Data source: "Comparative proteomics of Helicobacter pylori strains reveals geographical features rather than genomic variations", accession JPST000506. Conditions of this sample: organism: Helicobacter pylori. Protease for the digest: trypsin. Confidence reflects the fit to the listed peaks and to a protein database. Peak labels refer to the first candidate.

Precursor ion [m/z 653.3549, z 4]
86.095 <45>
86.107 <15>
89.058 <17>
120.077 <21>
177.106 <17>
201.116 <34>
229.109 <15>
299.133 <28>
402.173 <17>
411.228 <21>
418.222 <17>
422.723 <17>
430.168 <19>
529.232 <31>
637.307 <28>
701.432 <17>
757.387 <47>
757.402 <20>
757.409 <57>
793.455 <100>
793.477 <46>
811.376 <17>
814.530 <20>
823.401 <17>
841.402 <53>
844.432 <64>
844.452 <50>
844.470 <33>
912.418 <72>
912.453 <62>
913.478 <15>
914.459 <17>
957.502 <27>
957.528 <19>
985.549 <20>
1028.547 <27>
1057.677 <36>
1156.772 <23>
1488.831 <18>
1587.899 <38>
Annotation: y7 814.530, y9 +KD 1057.677, y13 1488.831, y14++ +P 793.455, b7 637.307, b9 +GF 841.402, b10 +A 912.418, immonium L/I 86.095
Proposed peptide: TGGNHGIGFAIPSNMVKDIVTQLIK
Estimated confidence: 90%
Mods: none
Formula: C116H192N32O34S
Monoisotopic mass: 2609.3999 Da
Precursor error: -3.6 ppm
Intensity explained: 30%